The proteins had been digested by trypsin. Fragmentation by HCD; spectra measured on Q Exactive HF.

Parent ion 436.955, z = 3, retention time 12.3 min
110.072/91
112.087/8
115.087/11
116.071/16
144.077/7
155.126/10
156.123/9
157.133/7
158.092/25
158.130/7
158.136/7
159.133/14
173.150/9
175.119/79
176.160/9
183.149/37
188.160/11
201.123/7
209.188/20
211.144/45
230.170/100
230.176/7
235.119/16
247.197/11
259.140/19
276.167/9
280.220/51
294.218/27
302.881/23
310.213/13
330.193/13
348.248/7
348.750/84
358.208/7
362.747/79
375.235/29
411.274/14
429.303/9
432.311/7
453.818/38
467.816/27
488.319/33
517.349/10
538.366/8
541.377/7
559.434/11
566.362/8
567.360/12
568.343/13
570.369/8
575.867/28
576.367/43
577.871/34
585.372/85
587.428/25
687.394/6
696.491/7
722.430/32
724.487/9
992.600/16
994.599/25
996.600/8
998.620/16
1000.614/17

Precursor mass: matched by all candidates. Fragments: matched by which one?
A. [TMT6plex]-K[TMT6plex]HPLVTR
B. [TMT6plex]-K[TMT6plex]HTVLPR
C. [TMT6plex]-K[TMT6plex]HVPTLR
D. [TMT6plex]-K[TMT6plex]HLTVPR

A, that is, [TMT6plex]-K[TMT6plex]HPLVTR.

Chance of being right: 99%
Interpreted peaks: 110.072 imm(H), 112.087 imm(R-NH3), 158.092 y1-NH3, 175.119 y1, 183.149 internal-PL-CO, 201.123 internal-VT, 211.144 internal-PL, 230.170 tag ion, 235.119 internal-HP, 259.140 y2-NH3, 276.167 y2, 294.218 b1++, 310.213 internal-PLV, 358.208 y3-NH3, 362.747 b2++, 375.235 y3, 411.274 b3++, 467.816 b4++, 488.319 y4, 517.349 b5++, 559.434 a1, 567.360 y5-H2O, 568.343 y5-NH3, 585.372 y5, 587.428 b1, 696.491 a2, 722.430 y6, 724.487 b2